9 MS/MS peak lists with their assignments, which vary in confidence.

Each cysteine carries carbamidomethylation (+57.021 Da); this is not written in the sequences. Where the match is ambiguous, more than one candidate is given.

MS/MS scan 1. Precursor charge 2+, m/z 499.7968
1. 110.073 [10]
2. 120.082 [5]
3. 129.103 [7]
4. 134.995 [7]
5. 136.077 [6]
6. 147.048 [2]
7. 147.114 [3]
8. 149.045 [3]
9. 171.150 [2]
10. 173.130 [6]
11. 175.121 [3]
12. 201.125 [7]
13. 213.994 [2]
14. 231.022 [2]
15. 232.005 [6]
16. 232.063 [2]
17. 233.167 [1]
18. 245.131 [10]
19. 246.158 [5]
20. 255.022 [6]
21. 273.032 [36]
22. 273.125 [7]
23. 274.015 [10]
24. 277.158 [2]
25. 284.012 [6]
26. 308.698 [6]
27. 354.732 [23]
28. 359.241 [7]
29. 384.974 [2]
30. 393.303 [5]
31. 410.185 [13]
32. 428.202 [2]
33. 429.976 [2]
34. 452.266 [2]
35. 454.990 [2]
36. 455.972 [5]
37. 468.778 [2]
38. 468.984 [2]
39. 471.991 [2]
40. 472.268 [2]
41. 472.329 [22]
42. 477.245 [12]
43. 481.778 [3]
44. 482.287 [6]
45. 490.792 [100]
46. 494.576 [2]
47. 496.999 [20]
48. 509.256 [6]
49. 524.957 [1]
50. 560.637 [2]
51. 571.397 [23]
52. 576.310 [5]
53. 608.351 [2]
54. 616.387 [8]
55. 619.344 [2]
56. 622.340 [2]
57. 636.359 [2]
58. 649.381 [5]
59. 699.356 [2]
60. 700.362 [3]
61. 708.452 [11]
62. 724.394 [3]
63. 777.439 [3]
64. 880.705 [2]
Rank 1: [Acetyl]-TFHVLLAR (99%)
Annotated peaks:
m/z 175.121: y1
m/z 246.158: y2
m/z 359.241: y3
m/z 472.329: y4
m/z 571.397: y5
m/z 708.452: y6
m/z 354.732: y6^2
m/z 273.125: b2-18
m/z 410.185: b3-18
m/z 509.256: b4-18
m/z 622.340: b5-18
m/z 490.792: precursor-18^2
m/z 110.073: H immonium
m/z 120.082: F immonium

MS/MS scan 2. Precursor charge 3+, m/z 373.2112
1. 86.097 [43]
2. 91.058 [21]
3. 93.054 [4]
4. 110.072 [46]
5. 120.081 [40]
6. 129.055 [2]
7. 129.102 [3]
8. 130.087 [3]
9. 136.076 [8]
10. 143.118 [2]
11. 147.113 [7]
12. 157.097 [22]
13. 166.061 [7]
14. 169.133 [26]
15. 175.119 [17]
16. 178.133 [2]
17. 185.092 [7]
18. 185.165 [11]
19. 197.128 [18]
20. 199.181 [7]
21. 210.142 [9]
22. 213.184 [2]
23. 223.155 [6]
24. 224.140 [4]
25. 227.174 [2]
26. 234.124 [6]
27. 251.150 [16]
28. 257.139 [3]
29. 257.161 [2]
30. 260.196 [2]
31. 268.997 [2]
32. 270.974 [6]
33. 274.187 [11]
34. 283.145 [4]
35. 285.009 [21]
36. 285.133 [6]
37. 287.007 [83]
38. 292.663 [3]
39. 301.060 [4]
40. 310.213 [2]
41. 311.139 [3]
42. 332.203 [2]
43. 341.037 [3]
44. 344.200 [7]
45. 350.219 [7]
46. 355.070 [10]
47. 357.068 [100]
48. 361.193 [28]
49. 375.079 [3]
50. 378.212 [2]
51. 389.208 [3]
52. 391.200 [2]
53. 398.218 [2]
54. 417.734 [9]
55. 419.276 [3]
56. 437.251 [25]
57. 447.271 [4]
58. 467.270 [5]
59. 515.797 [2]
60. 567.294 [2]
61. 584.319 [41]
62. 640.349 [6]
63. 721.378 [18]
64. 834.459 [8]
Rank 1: SPVLHFYVR (99%)
Annotated peaks:
m/z 175.119: y1
m/z 274.187: y2
m/z 437.251: y3
m/z 584.319: y4
m/z 292.663: y4^2
m/z 721.378: y5
m/z 361.193: y5^2
m/z 834.459: y6
m/z 417.734: y6^2
m/z 467.270: y7^2
m/z 515.797: y8^2
m/z 344.200: y8^3
m/z 185.092: b2
m/z 257.161: y2-17
m/z 567.294: y4-17
m/z 157.097: a2
m/z 169.133: internal PV-28
m/z 197.128: internal PV
m/z 223.155: internal LH-28
m/z 251.150: internal LH
m/z 257.139: internal HF-28
m/z 283.145: internal FY-28
m/z 285.133: internal HF
m/z 310.213: internal PVL
m/z 311.139: internal FY
m/z 350.219: internal VLH
m/z 398.218: internal LHF
m/z 447.271: internal PVLH
m/z 86.097: L/I immonium
m/z 110.072: H immonium
m/z 120.081: F immonium
m/z 136.076: Y immonium

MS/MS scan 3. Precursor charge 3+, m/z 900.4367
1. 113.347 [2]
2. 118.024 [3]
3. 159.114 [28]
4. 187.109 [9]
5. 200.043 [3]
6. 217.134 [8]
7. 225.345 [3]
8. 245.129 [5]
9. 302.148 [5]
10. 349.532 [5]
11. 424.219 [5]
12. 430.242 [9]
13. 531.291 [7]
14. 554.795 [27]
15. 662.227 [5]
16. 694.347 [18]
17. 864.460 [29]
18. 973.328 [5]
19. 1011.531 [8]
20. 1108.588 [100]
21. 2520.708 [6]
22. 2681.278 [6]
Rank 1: SVSSVAGMGMDPSTAGGVPFGLYTPASR (90%)
Annotated peaks:
m/z 430.242: y4
m/z 531.291: y5
m/z 864.460: y8
m/z 1011.531: y9
m/z 1108.588: y10
m/z 554.795: y10^2
m/z 187.109: b2
m/z 424.219: y8-17^2
m/z 159.114: a2
m/z 217.134: internal PF-28
m/z 245.129: internal PF

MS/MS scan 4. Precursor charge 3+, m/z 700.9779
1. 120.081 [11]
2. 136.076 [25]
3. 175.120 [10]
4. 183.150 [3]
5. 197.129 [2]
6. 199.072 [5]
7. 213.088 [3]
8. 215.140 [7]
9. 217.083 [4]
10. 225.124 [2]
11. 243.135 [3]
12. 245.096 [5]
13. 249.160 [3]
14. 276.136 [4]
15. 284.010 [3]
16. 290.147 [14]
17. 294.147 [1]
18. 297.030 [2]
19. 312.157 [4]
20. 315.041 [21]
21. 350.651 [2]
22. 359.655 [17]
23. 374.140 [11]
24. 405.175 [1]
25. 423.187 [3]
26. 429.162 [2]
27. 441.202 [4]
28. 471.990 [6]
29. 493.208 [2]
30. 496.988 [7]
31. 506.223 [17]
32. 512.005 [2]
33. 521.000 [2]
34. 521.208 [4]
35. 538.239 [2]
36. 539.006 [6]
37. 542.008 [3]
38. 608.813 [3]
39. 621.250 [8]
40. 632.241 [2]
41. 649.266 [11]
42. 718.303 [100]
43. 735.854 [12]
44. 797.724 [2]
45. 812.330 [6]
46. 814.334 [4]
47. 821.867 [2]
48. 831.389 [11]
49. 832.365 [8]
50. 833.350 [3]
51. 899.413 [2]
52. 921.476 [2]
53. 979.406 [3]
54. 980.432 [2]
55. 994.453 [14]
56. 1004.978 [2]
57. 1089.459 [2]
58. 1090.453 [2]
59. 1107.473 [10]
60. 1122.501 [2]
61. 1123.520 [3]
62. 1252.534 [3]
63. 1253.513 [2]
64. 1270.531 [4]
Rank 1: ELSEPM[Oxidation]EFQYLPDTDDR (99%)
Annotated peaks:
m/z 175.120: y1
m/z 290.147: y2
m/z 405.175: y3
m/z 506.223: y4
m/z 621.250: y5
m/z 718.303: y6
m/z 359.655: y6^2
m/z 831.389: y7
m/z 994.453: y8
m/z 1122.501: y9
m/z 821.867: y13^2
m/z 243.135: b2
m/z 979.406: b8
m/z 1107.473: b9
m/z 1270.531: b10
m/z 350.651: y6-18^2
m/z 225.124: b2-18
m/z 312.157: b3-18
m/z 441.202: b4-18
m/z 814.334: b7-18
m/z 1089.459: b9-18
m/z 1090.453: b9-17
m/z 1252.534: b10-18
m/z 1253.513: b10-17
m/z 215.140: a2
m/z 199.072: internal SE-18
m/z 213.088: internal PD
m/z 217.083: internal SE
m/z 245.096: internal PM[Oxidation]
m/z 276.136: internal FQ
m/z 374.140: internal EPM[Oxidation]
m/z 429.162: internal PDTD
m/z 521.208: internal PM[Oxidation]EF
m/z 649.266: internal PM[Oxidation]EFQ
m/z 812.330: internal PM[Oxidation]EFQY
m/z 120.081: F immonium
m/z 136.076: Y immonium

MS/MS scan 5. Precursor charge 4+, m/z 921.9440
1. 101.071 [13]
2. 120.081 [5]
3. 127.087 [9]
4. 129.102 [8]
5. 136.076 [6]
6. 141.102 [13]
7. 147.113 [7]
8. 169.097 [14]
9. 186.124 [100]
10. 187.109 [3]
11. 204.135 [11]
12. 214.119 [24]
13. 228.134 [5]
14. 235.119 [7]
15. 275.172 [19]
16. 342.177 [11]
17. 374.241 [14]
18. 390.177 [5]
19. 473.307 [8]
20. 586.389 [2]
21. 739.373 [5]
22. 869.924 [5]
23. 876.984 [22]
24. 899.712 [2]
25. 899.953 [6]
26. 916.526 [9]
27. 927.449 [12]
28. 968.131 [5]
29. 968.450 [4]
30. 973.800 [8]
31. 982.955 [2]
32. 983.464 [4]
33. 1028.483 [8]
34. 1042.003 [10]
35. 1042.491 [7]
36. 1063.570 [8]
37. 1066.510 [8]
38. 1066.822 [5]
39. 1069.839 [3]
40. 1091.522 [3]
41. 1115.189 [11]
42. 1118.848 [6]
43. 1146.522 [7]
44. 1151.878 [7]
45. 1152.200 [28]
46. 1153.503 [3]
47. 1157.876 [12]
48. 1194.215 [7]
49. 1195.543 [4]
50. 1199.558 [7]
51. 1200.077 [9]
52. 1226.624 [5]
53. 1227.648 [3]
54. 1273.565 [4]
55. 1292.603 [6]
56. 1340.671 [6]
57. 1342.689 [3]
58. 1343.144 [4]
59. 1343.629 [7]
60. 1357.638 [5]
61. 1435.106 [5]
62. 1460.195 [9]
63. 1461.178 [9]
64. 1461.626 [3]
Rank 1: NVQFNYPHTSVTDVTQN[Deamidated]NFHNYFGGSEIVVAGK (70%); NVQFNYPHTSVTDVTQNN[Deamidated]FHNYFGGSEIVVAGK (15%); NVQFNYPHTSVTDVTQ[Deamidated]NNFHNYFGGSEIVVAGK (10%)
The doubt is over which residue is modified.
Annotated peaks for the first candidate:
m/z 147.113: y1
m/z 204.135: y2
m/z 275.172: y3
m/z 374.241: y4
m/z 473.307: y5
m/z 586.389: y6
m/z 916.526: y10
m/z 1063.570: y11
m/z 1226.624: y12
m/z 1340.671: y13
m/z 739.373: y14^2
m/z 869.924: y16^2
m/z 927.449: y17^2
m/z 1042.003: y19^2
m/z 1091.522: y20^2
m/z 1199.558: y22^2
m/z 1292.603: y24^2
m/z 1343.144: y25^2
m/z 1460.195: y27^2
m/z 973.800: y27^3
m/z 1115.189: y30^3
m/z 1157.876: y31^3
m/z 214.119: b2
m/z 342.177: b3
m/z 129.102: y1-18
m/z 187.109: y2-17
m/z 982.955: y18-17^2
m/z 186.124: a2
m/z 228.134: internal VQ
m/z 235.119: internal PH
m/z 390.177: internal QFN
m/z 101.071: Q immonium
m/z 120.081: F immonium
m/z 136.076: Y immonium
m/z 983.464: y18-17^2 13C

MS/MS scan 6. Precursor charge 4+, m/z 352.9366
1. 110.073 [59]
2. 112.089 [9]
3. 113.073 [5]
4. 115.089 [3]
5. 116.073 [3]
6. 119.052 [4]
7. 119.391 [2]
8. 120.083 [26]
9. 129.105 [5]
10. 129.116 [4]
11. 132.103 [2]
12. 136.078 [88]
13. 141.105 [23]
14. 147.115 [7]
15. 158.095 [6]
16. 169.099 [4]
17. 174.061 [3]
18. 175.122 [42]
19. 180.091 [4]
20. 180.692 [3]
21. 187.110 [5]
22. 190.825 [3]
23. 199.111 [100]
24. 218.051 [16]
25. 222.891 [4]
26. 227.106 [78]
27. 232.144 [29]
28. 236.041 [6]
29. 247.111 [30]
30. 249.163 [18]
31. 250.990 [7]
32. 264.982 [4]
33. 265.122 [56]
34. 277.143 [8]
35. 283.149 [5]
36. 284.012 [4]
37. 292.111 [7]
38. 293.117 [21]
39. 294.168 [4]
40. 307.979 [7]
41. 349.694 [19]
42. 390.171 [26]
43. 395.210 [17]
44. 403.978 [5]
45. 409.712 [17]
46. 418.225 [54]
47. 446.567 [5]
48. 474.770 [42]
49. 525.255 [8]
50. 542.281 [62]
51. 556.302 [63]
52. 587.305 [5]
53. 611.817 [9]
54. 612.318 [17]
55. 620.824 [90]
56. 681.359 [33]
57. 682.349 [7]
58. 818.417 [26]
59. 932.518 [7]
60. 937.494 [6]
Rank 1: APEYLHRFYGR (99%)
Annotated peaks:
m/z 175.122: y1
m/z 232.144: y2
m/z 395.210: y3
m/z 542.281: y4
m/z 349.694: y5^2
m/z 418.225: y6^2
m/z 474.770: y7^2
m/z 556.302: y8^2
m/z 620.824: y9^2
m/z 446.567: y10^3
m/z 169.099: b2
m/z 158.095: y1-17
m/z 525.255: y4-17
m/z 681.359: y5-17
m/z 818.417: y6-17
m/z 409.712: y6-17^2
m/z 611.817: y9-18^2
m/z 141.105: a2
m/z 199.111: internal PE-28
m/z 227.106: internal PE
m/z 265.122: internal EY-28
m/z 293.117: internal EY
m/z 390.171: internal PEY
m/z 110.073: H immonium
m/z 112.089: R-17 immonium
m/z 120.083: F immonium
m/z 129.116: R immonium
m/z 136.078: Y immonium

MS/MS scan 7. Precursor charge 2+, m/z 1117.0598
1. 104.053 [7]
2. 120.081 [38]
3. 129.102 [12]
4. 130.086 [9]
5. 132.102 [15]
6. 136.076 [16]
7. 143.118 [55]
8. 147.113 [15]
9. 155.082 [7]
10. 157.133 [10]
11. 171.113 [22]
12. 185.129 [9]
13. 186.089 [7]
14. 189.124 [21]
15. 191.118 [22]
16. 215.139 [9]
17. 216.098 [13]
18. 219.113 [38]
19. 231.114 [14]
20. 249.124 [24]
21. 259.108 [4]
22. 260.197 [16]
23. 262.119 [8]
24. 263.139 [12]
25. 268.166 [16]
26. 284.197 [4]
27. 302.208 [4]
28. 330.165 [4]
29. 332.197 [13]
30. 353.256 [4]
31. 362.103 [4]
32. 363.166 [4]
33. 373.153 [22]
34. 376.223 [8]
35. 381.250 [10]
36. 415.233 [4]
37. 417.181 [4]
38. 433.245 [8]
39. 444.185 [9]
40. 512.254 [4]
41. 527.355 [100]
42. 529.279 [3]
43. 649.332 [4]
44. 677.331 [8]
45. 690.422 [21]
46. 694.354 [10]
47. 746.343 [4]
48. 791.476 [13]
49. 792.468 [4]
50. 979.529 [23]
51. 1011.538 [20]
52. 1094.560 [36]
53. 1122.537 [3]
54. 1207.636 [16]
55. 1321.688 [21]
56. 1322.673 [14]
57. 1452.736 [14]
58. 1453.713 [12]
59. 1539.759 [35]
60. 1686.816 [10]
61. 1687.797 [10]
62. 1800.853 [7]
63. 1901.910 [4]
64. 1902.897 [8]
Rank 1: AFITNFSMIIDGMTYPGIIK with an M+1 precursor (90%)
Annotated peaks:
m/z 147.113: y1
m/z 260.197: y2
m/z 527.355: y5
m/z 690.422: y6
m/z 791.476: y7
m/z 979.529: y9
m/z 1094.560: y10
m/z 1207.636: y11
m/z 219.113: b2
m/z 332.197: b3
m/z 433.245: b4
m/z 694.354: b6
m/z 129.102: y1-18
m/z 130.086: y1-17
m/z 415.233: b4-18
m/z 529.279: b5-18
m/z 677.331: b6-17
m/z 1687.797: b15-18
m/z 191.118: a2
m/z 143.118: internal GI-28
m/z 155.082: internal PG
m/z 171.113: internal GI
m/z 215.139: internal IT
m/z 216.098: internal TN
m/z 262.119: internal NF
m/z 268.166: internal PGI
m/z 284.197: internal GII
m/z 363.166: internal TNF
m/z 381.250: internal PGII
m/z 417.181: internal IDGM
m/z 104.053: M immonium
m/z 120.081: F immonium
m/z 136.076: Y immonium

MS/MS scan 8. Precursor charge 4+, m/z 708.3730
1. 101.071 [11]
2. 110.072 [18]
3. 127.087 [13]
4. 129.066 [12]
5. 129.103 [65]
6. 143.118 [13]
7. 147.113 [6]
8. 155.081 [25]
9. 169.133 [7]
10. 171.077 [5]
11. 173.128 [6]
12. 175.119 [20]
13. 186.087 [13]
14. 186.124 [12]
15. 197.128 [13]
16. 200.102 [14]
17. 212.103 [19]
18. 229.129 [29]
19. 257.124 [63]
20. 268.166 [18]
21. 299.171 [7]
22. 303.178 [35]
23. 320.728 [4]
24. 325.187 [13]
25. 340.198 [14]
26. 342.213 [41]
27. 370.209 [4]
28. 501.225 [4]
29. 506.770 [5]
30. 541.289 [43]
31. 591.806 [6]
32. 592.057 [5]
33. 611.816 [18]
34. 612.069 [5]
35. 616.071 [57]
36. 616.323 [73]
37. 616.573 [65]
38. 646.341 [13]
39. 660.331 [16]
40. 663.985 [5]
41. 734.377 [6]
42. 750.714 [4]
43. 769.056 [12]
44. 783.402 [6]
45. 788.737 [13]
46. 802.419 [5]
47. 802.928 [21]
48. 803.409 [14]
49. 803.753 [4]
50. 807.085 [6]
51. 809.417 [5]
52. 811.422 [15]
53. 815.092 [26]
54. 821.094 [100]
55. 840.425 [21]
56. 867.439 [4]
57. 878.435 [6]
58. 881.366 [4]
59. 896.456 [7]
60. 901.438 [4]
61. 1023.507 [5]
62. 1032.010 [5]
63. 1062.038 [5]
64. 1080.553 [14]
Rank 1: GAAGIPGGKGEKGEPGLRGEIGNPGRDGAR (90%)
Annotated peaks:
m/z 175.119: y1
m/z 303.178: y3
m/z 506.770: y10^2
m/z 811.422: y16^2
m/z 541.289: y16^3
m/z 788.737: y24^3
m/z 821.094: y25^3
m/z 129.066: b2
m/z 200.102: b3
m/z 257.124: b4
m/z 370.209: b5
m/z 229.129: y2-17
m/z 802.419: y16-18^2
m/z 867.439: y17-17^2
m/z 878.435: b11-17
m/z 101.071: a2
m/z 342.213: a5
m/z 212.103: internal PGG
m/z 268.166: internal GIP
m/z 325.187: internal GIPG
m/z 340.198: internal PGGK

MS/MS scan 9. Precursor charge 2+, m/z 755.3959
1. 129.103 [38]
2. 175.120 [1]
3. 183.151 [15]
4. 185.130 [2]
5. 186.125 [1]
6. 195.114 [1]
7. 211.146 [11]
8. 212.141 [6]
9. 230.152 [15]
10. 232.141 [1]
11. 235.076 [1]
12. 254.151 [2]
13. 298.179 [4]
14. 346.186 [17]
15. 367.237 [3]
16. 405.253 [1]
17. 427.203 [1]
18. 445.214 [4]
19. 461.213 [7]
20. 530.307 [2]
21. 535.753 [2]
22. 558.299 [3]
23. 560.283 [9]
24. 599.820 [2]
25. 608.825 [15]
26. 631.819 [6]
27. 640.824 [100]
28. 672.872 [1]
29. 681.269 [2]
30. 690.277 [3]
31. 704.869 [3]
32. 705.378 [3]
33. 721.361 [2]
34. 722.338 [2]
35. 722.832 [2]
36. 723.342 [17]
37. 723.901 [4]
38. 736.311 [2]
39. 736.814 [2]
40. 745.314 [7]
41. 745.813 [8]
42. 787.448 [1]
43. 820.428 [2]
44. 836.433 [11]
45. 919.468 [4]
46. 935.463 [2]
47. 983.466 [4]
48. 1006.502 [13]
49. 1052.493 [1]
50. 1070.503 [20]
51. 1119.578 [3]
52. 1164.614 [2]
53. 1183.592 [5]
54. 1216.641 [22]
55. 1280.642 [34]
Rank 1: TKPLSM[Oxidation]LYVDNGR (99%)
Annotated peaks:
m/z 175.120: y1
m/z 232.141: y2
m/z 346.186: y3
m/z 461.213: y4
m/z 560.283: y5
m/z 723.342: y6
m/z 836.433: y7
m/z 983.466: y8
m/z 1070.503: y9
m/z 535.753: y9^2
m/z 1183.592: y10
m/z 1280.642: y11
m/z 640.824: y11^2
m/z 704.869: y12^2
m/z 230.152: b2
m/z 787.448: b7
m/z 1164.614: b10
m/z 919.468: y8-64
m/z 1006.502: y9-64
m/z 1052.493: y9-18
m/z 1216.641: y11-64
m/z 608.825: y11-64^2
m/z 631.819: y11-18^2
m/z 672.872: y12-64^2
m/z 212.141: b2-18
m/z 183.151: internal PL-28
m/z 211.146: internal PL
m/z 235.076: internal SM[Oxidation]
m/z 298.179: internal PLS
m/z 445.214: internal PLSM[Oxidation]
m/z 558.299: internal PLSM[Oxidation]L
m/z 721.361: internal PLSM[Oxidation]LY

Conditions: The analysed material came from Homo sapiens. The digestion used trypsin. Spectra were acquired by HCD fragmentation.